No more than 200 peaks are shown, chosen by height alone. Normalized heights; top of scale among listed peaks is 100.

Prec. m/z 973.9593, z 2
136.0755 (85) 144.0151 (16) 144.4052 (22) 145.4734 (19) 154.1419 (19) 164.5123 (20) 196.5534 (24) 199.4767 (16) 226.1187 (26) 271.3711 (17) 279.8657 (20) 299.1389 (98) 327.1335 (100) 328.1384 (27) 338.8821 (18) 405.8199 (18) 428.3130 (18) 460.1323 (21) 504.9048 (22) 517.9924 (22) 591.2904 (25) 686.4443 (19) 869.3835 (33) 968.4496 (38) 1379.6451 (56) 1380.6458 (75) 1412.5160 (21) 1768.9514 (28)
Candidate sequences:
* YYIQPQWVYDC[Carbamidomethyl]VNAK (0.90)
Chemical formula: C91H127N21O25S
Mass error: +0.4 ppm
Matched intensity: 61%
Protein's organism: Sparus aurata
Observed mass: 1945.904 Da
Explained peaks: 591.29 is y5, 869.38 is y7, 968.45 is y8, 1379.65 is y11, 327.13 is b2, 299.14 is a2, 226.12 is int QP, 136.08 is imm(Y), 328.14 is b2 isotope, 1380.65 is y11 isotope

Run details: The biological material was derived from Sparus aurata. Conditions of this sample: material: liver; trial: net handling; time: 45 days. Enzyme used for proteolysis: trypsin. Acquisition instrument: Q Exactive.